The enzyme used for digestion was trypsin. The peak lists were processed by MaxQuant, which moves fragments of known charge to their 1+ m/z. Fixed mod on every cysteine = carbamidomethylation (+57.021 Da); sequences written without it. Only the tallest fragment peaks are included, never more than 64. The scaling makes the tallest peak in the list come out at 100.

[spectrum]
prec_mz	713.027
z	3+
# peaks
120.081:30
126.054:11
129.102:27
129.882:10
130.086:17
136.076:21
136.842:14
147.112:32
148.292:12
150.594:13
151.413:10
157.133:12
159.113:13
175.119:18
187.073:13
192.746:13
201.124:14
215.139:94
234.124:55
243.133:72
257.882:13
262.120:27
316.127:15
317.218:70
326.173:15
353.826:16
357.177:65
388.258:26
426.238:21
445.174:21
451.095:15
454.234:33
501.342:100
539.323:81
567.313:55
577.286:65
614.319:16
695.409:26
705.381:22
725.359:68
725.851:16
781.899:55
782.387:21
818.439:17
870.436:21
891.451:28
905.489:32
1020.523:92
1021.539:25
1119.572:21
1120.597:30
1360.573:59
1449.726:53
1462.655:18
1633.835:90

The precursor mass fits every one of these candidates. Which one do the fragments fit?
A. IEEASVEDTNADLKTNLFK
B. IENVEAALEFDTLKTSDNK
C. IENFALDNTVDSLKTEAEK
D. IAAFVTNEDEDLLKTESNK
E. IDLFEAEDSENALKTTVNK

Select C (IENFALDNTVDSLKTEAEK).

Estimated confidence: near certain
Peak assignments: immonium F = 120.081, y1-H2O = 129.102, y1-NH3 = 130.086, y1 = 147.112, TV internal = 201.124, a2 = 215.139, NF-CO internal = 234.124, b2 = 243.133, NF internal = 262.120, b3 = 357.177, y5 = 577.286, y6 = 705.381, y13²⁺ = 725.359, y14²⁺ = 781.899, y8 = 905.489, y9 = 1020.523, y10 = 1119.572, y13 = 1449.726, y15 = 1633.835